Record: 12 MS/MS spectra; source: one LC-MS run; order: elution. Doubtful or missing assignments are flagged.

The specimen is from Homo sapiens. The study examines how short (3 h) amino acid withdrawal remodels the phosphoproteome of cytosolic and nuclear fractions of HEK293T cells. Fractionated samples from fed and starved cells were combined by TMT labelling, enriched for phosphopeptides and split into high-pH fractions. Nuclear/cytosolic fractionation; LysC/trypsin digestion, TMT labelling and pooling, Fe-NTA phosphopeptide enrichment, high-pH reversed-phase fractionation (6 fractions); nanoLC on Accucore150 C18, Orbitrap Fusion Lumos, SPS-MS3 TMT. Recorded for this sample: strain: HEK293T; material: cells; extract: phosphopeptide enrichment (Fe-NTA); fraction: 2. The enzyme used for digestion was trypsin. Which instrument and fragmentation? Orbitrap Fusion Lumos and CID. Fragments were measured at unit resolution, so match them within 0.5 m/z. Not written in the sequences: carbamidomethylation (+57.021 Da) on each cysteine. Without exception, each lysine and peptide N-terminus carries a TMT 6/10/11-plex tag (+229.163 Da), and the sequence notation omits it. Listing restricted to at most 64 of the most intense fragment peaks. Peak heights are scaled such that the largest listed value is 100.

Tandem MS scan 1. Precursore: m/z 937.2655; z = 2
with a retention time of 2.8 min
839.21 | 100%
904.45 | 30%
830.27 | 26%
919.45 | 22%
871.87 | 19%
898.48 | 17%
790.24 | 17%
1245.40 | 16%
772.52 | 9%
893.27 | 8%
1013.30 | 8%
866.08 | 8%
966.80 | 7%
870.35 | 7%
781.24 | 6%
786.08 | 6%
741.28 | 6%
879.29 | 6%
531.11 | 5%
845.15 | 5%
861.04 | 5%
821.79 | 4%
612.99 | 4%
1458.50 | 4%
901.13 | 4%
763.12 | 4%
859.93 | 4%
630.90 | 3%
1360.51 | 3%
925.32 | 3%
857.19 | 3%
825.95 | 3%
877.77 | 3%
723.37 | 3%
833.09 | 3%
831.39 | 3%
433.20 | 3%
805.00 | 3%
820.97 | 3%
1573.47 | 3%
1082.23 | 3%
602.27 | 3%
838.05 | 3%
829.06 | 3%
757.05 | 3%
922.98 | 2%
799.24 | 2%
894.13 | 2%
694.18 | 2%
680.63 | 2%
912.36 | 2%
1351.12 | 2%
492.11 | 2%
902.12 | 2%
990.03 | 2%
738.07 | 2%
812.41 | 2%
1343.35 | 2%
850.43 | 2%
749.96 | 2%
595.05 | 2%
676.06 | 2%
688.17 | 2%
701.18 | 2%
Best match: EQDS[Phospho]DES[Phospho]YDDS[Phospho]D
Conf.: moderate
Ions assigned: y4-H3PO4 (433.20), y4 (531.11), b3 (602.27), y5-H2O (676.06), y5 (694.18), a4 (741.28), y6-H3PO4 (763.12), y6 (861.04), b6 (1013.30), b7-H3PO4 (1082.23), b8-H3PO4 (1245.40), b8 (1343.35), b9-H3PO4 (1360.51), b9 (1458.50), b10 (1573.47)

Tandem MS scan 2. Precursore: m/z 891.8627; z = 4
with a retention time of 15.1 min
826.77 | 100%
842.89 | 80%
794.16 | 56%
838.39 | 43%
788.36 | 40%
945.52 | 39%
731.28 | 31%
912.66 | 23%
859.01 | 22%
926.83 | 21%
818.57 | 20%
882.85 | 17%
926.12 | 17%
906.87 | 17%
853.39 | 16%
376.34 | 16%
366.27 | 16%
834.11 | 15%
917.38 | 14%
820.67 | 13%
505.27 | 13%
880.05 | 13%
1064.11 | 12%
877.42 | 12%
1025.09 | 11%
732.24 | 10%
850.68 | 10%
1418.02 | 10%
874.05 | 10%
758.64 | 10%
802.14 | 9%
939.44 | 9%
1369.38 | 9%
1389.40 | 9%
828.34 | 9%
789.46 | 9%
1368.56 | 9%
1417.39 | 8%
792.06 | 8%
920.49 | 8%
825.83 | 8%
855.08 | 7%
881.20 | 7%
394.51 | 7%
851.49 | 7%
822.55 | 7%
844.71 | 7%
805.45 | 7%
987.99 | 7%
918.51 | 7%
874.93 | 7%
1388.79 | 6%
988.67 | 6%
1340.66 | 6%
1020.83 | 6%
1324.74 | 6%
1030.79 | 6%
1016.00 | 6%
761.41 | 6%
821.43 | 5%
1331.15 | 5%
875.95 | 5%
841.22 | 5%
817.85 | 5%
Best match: no reliable match

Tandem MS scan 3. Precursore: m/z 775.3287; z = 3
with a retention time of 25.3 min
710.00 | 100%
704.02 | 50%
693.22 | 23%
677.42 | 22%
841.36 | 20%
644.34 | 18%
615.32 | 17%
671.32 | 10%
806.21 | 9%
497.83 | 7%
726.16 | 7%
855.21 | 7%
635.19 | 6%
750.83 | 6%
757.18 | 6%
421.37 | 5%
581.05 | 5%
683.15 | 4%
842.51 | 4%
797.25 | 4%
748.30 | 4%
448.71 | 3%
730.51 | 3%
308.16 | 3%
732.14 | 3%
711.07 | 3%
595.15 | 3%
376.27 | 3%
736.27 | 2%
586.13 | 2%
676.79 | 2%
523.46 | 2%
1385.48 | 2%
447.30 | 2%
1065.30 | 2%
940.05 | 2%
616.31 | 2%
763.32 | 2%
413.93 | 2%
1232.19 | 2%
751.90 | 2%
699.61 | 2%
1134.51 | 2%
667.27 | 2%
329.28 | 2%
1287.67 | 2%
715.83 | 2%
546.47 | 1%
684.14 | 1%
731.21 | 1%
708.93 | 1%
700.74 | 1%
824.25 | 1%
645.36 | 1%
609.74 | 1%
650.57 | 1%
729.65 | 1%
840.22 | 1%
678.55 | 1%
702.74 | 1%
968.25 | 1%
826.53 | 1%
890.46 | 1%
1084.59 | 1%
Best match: VS[Phospho]SSRS[Phospho]VS[Phospho]GS[Phospho]PEPAAK
Conf.: very weak
Alternative assignments: VSS[Phospho]SRS[Phospho]VS[Phospho]GS[Phospho]PEPAAK - very weak; VSSS[Phospho]RS[Phospho]VS[Phospho]GS[Phospho]PEPAAK - very weak; VS[Phospho]S[Phospho]SRSVS[Phospho]GS[Phospho]PEPAAK - very weak
Localization is not certain.
Protein match: Serine/arginine repetitive matrix protein 1 (SRRM1, Q8IYB3)
Organism: Homo sapiens
Ions assigned (best match): y4++ (308.16), y1 (376.27), y6++ (421.37), y2 (447.30), b6-H3PO4++ (448.71), b7-H3PO4++ (497.83), y4 (615.32), y4 M+1 (616.31), b10-H3PO4++ (693.22), b12-H3PO4++ (806.21), y6 (841.36), y6 M+1 (842.51), y9-H3PO4 (1134.51), b10-H3PO4 (1385.48)

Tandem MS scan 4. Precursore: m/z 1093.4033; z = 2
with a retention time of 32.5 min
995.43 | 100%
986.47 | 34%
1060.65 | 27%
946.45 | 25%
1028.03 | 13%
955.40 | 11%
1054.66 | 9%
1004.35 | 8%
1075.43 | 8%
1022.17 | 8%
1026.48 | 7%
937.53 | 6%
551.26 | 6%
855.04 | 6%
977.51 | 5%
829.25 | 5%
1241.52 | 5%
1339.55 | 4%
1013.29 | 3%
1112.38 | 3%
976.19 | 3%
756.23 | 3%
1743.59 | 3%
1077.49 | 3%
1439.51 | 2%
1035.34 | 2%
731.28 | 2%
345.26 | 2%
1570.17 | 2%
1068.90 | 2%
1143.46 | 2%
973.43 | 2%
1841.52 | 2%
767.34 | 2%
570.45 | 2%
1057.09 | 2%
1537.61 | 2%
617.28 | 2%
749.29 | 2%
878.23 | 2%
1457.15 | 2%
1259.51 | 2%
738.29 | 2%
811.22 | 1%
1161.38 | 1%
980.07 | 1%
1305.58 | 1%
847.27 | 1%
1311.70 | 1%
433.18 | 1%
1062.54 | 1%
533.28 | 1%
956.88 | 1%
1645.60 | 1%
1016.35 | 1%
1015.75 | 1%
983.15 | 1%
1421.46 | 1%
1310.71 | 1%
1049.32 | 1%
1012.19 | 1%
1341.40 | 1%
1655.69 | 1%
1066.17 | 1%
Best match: DHS[Phospho]PTPS[Phospho]VFNS[Phospho]DEER
Conf.: strong
Protein match: Pre-mRNA 3'-end-processing factor FIP1 (FIP1L1, Q6UN15)
Organism: Homo sapiens
Ions assigned: b1 (345.26), b3-H3PO4 (551.26), y5-H3PO4 (617.28), y6-H3PO4 (731.28), b5-H3PO4 (749.29), y7 (976.19), y8-H3PO4 (977.51), b7-H3PO4 (1013.29), y8 (1075.43), b8-H3PO4 (1112.38), y10-H3PO4 (1241.52), b9-H3PO4 (1259.51), y12-H3PO4 (1439.51), b12-H3PO4 (1655.69), y14-H3PO4 (1743.59)

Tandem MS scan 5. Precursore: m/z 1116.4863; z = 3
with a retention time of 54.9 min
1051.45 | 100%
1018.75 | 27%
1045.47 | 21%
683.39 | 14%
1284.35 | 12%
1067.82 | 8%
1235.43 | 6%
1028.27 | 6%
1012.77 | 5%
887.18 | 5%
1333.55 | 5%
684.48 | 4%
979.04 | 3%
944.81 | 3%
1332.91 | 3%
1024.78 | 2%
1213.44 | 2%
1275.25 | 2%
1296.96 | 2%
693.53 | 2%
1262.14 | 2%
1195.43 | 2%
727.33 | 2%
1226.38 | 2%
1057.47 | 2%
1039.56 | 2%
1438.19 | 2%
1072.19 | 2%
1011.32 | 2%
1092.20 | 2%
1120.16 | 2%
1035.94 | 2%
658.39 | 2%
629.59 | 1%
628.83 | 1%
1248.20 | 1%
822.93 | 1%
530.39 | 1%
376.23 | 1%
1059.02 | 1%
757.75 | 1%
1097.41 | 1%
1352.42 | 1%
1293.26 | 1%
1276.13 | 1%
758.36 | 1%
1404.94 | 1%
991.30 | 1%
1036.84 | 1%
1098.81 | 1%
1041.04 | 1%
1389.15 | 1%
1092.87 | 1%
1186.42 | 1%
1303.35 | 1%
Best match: NSVQS[Phospho]GES[Phospho]DS[Phospho]DEEEESKEPPIK
Conf.: strong
Protein match: E3 ubiquitin-protein ligase MYCBP2 (MYCBP2, O75592)
Organism: Homo sapiens
Ions assigned: y4 (683.39), y4 M+1 (684.48), y11++ (887.18), y12++ (944.81), y13-H3PO4++ (979.04), y13++ (1028.27), y17-H3PO4++ (1213.44), b9-H2O (1275.25), b9-H2O M+1 (1276.13), b18-H3PO4++ (1284.35), y18-H3PO4++ (1296.96)

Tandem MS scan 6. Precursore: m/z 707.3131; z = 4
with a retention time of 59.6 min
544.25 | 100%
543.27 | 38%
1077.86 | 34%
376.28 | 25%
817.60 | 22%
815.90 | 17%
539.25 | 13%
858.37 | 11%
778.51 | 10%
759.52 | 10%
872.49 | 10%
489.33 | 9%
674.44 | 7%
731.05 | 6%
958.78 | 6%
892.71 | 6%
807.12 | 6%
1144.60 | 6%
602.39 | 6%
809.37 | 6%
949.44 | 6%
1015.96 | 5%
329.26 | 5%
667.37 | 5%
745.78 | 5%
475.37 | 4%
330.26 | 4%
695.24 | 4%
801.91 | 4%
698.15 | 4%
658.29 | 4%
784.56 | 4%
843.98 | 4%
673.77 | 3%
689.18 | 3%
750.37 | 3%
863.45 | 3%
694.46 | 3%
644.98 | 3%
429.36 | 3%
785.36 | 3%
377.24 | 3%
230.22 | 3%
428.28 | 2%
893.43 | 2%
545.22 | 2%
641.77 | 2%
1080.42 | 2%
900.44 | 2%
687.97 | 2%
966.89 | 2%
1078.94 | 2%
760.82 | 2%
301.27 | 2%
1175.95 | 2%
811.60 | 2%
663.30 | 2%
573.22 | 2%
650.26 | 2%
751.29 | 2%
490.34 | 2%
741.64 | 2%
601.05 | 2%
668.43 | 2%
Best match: RT[Phospho]GS[Phospho]NIS[Phospho]GASSDISLDEQYK
Conf.: very weak
Alternative assignments: RTGSNIS[Phospho]GAS[Phospho]S[Phospho]DISLDEQYK - very weak; RTGS[Phospho]NIS[Phospho]GAS[Phospho]SDISLDEQYK - very weak; RTGS[Phospho]NIS[Phospho]GASS[Phospho]DISLDEQYK - very weak
Localization is not certain.
Ions assigned (best match): y1 (376.28), y1 M+1 (377.24), y2 or a2 (539.25), b7-H3PO4++ (544.25), y3 (667.37), y3 M+1 (668.43), b11-H3PO4++ (695.24), y4-H2O (778.51), b12++ (801.91), b13-H3PO4++ (809.37), b13++ (858.37), b16-H3PO4++ (966.89), b16++ (1015.96), b17++ (1080.42)

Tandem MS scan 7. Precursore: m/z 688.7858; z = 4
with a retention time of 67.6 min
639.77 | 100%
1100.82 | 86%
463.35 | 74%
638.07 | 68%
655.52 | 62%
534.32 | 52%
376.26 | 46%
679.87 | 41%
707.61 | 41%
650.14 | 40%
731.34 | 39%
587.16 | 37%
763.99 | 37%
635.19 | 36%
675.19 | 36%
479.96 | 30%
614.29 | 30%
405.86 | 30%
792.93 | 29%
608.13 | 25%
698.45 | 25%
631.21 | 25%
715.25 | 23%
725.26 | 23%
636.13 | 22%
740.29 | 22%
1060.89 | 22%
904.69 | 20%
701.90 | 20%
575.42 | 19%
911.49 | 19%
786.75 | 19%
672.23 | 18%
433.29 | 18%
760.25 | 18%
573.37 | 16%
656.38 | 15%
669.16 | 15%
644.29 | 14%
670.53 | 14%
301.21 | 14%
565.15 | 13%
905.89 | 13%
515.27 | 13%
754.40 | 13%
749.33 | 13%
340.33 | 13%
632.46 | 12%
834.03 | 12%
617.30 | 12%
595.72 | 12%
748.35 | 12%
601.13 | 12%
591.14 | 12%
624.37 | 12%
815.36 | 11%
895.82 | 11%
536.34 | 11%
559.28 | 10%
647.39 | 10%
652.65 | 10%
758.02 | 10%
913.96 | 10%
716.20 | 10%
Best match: SVVVTLNDS[Phospho]DDS[Phospho]ES[Phospho]DGEASK
Conf.: weak
Alternative assignments: SVVVT[Phospho]LNDSDDS[Phospho]ES[Phospho]DGEASK - very weak; SVVVT[Phospho]LNDS[Phospho]DDS[Phospho]ESDGEASK - very weak; SVVVT[Phospho]LNDS[Phospho]DDSES[Phospho]DGEASK - very weak
Localization is not certain.
Protein match: Zinc finger C3H1 domain-containing protein (ZFC3H1, O60293)
Organism: Homo sapiens
Ions assigned (best match): y1 (376.26), y2 (463.35), b3 (515.27), y3 (534.32), b4 (614.29), b10++ (670.53), y10++ (707.61), y14-H3PO4++ (913.96), b17-H3PO4++ or y16-H2O++ (1060.89), b17-H2O++ (1100.82)

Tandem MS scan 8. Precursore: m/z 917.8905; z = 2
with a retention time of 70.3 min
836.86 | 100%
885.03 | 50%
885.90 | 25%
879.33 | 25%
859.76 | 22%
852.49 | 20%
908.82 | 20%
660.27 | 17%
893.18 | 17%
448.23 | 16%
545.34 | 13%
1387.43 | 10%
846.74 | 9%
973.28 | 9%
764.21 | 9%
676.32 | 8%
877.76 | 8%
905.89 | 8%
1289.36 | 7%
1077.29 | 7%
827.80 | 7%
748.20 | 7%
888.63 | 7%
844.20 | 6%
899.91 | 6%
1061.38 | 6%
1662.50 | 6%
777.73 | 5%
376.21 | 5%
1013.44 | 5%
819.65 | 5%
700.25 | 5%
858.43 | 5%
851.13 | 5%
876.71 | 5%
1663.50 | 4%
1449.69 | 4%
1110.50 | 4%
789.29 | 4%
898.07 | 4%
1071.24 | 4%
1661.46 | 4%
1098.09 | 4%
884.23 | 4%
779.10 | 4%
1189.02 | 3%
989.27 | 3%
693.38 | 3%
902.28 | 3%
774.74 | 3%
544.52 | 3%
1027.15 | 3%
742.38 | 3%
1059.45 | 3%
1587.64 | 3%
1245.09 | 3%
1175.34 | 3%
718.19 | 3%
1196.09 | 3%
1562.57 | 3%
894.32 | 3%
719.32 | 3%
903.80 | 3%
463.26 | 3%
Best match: unassigned

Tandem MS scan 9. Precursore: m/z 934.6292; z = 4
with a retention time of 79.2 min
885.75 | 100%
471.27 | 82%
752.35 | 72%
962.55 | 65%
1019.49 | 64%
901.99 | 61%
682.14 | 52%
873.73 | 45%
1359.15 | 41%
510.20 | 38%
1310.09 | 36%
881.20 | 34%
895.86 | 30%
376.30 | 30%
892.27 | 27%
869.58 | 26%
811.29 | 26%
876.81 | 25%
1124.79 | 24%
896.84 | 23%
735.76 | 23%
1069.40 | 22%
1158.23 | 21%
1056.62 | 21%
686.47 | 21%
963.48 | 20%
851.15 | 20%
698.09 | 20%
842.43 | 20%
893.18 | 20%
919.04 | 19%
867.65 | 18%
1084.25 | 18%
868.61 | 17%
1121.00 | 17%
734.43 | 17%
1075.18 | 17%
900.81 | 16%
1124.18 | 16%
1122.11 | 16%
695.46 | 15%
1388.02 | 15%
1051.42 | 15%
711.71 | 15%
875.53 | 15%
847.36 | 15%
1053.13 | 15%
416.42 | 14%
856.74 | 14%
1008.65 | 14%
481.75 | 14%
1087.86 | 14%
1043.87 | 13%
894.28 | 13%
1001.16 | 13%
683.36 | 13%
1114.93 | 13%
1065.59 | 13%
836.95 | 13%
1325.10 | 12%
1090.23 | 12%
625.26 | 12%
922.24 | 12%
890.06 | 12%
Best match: LQPPSPLGPEGSVEES[Phospho]EAEAS[Phospho]GEEEEGDGT[Phospho]PR
Conf.: moderate
Alternative assignments: LQPPSPLGPEGS[Phospho]VEESEAEAS[Phospho]GEEEEGDGT[Phospho]PR - very weak
Localization is not certain.
Protein match: Helicase SRCAP (SRCAP, Q6ZRS2)
Organism: Homo sapiens
Ions assigned (best match): b2 (471.27), y4 (510.20), y5 (625.26), y6 (682.14), y12++ (711.71), b5-H2O (734.43), b5 (752.35), y7 (811.29), y15++ (847.36), y8-H2O (922.24), b7 (962.55), b7 M+1 (963.48), b18-H3PO4++ (1008.65), b8 (1019.49), y9 (1069.40), y19++ or y20-H3PO4++ (1124.79), y24-H3PO4++ or y23++ (1310.09), b23-H2O++ (1325.10), y24++ (1359.15)

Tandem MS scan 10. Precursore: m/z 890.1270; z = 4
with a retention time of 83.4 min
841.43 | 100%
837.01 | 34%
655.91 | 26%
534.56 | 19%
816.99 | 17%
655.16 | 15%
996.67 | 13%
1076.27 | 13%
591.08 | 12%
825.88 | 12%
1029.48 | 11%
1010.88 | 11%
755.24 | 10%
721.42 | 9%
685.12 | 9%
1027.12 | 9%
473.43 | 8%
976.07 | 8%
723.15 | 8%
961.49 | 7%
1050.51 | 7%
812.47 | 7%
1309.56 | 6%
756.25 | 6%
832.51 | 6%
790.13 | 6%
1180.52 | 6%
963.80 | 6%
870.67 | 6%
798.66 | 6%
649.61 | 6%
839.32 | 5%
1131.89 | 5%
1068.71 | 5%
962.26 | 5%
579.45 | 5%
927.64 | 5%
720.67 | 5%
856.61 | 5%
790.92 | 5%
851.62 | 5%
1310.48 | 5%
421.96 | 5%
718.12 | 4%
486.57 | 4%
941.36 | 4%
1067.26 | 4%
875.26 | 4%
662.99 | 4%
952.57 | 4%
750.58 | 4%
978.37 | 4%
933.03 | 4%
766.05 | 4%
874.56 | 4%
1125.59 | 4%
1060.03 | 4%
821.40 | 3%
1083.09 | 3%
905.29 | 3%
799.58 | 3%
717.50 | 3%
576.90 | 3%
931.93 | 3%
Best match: IHDLEDDLEMS[Phospho]SDAS[Phospho]DAS[Phospho]GEEGGRVPK
Conf.: moderate
Alternative assignments: IHDLEDDLEMSS[Phospho]DAS[Phospho]DAS[Phospho]GEEGGRVPK - very weak
Localization is not certain.
Protein match: General transcription factor IIF subunit 1 (GTF2F1, P35269)
Organism: Homo sapiens
Ions assigned (best match): y2 (473.43), b7++ (534.56), b8++ (591.08), b9++ (655.16), b11-H3PO4++ (755.24), y14-H3PO4++ (825.88), y21-H3PO4+++ or b5 (837.01), y13++ (839.32), b13-H3PO4++ (856.61), b13++ (905.29), b6 (952.57), y16++ (976.07), y17-H3PO4++ (1010.88), b17-H3PO4++ (1068.71), y18-H3PO4++ (1076.27)

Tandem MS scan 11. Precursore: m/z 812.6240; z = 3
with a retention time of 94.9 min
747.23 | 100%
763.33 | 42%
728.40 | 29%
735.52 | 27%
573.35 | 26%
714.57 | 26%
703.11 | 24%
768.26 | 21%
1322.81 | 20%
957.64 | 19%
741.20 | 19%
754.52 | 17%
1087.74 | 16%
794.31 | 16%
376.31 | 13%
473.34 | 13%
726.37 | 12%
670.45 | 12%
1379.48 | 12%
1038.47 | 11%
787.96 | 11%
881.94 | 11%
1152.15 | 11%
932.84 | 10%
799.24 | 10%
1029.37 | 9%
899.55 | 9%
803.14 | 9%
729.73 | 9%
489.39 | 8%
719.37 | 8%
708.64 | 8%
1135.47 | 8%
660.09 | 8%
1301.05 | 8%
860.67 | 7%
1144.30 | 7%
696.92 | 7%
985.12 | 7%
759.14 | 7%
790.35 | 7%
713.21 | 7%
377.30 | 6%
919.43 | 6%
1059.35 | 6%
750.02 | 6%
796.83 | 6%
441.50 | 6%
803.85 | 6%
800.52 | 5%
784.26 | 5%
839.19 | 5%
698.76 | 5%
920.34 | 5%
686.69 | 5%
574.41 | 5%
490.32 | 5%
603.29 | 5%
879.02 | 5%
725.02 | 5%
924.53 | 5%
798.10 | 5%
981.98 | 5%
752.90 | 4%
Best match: FPVPELS[Phospho]DQEGDS[Phospho]S[Phospho]SEED
Conf.: weak
Alternative assignments: FPVPELS[Phospho]DQEGDS[Phospho]SS[Phospho]EED - weak; FPVPELS[Phospho]DQEGDSS[Phospho]S[Phospho]EED - very weak
Localization is not certain.
Protein match: Protein pelota homolog (PELO, Q9BRX2)
Organism: Homo sapiens
Ions assigned (best match): b3 (573.35), b3 M+1 (574.41), b4 (670.45), b10++ (726.37), b12-H3PO4++ (763.33), y8 (985.12), b16-H3PO4++ (1038.47), b16++ (1087.74), y10-H3PO4 (1144.30), b17++ (1152.15), b9 (1322.81)

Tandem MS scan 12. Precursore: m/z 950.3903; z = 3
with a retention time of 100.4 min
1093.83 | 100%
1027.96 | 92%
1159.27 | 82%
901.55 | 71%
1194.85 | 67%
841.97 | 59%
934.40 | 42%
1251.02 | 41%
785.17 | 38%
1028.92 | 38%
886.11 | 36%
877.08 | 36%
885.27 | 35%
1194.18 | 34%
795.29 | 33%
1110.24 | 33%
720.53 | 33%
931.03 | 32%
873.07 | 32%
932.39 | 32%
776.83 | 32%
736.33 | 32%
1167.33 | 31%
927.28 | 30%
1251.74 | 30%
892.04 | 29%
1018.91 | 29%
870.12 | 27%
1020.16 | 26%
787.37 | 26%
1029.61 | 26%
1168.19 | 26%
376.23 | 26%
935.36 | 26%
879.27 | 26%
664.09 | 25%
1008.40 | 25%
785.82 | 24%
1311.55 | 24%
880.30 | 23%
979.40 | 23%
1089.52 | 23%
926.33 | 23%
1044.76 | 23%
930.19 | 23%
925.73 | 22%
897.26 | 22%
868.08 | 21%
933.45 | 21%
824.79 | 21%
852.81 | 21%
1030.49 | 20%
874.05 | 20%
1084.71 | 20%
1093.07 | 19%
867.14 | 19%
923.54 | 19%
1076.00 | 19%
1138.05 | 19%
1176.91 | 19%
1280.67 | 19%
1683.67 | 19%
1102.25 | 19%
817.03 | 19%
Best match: ALGGEDS[Phospho]ENEEELGDEAMMALDQS
Conf.: strong
Protein match: Myb-binding protein 1A (MYBBP1A, Q9BQG0)
Organism: Homo sapiens
Ions assigned: y6 (664.09), b12-H3PO4++ (736.33), b12++ (785.17), y7 (795.29), b13++ (841.97), b14++ (870.12), b15-H3PO4++ (879.27), b17-H2O++ (1018.91), b17++ (1027.96), b18-H3PO4++ (1044.76), b18++ (1093.83), y10 (1110.24), b19++ (1159.27), y11 (1167.33), y11 M+1 (1168.19), b20++ (1194.85), b21++ (1251.02), y12 (1280.67), b10 (1311.55)